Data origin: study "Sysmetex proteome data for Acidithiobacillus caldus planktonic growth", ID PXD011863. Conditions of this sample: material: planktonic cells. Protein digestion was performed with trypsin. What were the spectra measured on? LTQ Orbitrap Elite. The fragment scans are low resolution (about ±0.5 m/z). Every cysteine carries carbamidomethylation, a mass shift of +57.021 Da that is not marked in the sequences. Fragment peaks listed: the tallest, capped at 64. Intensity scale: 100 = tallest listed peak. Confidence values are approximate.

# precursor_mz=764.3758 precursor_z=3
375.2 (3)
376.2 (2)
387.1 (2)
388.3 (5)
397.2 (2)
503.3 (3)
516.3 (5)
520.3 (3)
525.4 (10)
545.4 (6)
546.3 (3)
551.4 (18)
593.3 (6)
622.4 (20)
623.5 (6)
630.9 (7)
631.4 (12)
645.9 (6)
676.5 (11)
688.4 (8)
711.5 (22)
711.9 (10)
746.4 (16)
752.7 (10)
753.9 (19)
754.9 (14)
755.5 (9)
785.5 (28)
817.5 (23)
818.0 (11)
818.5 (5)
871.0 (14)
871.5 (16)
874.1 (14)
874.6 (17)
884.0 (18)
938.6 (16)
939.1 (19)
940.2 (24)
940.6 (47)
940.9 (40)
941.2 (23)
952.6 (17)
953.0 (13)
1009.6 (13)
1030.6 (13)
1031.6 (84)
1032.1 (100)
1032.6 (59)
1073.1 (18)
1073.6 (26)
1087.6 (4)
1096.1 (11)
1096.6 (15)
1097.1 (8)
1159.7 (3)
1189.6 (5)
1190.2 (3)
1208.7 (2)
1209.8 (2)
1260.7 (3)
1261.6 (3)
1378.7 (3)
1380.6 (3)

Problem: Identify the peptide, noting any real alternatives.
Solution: {"KWPIPMFMTENMYAYLQK": "99%"}

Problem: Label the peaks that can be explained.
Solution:
* 388.3 = y3
* 525.4 = b4
* 551.4 = y4
* 622.4 = y5 or b5
* 630.9 = y10²⁺
* 688.4 = b11²⁺
* 753.9 = b12²⁺
* 785.5 = y6
* 871.0 = b14²⁺
* 884.0 = y14²⁺
* 940.6 = y15²⁺
* 952.6 = b15²⁺
* 1030.6 = y8
* 1031.6 = b8
* 1073.1 = b17²⁺ or y17-H2O²⁺
* 1159.7 = y9
* 1260.7 = y10
* 1261.6 = b10

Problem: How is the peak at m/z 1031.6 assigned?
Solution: m/z 1031.6 is assigned as b8, that is, the first 8 residues (KWPIPMFM), charge 1+.

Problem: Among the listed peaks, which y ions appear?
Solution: y3, y4, y6, y8, y9, y10, y14 and y15.

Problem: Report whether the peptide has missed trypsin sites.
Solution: Count: 1. Location: after K1.

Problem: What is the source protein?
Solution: Cytochrome ubiquinol oxidase subunit II (BAE27_09440, A0A1E7YLY3), residues 298 to 315; it is shared, with other genes numbering 1.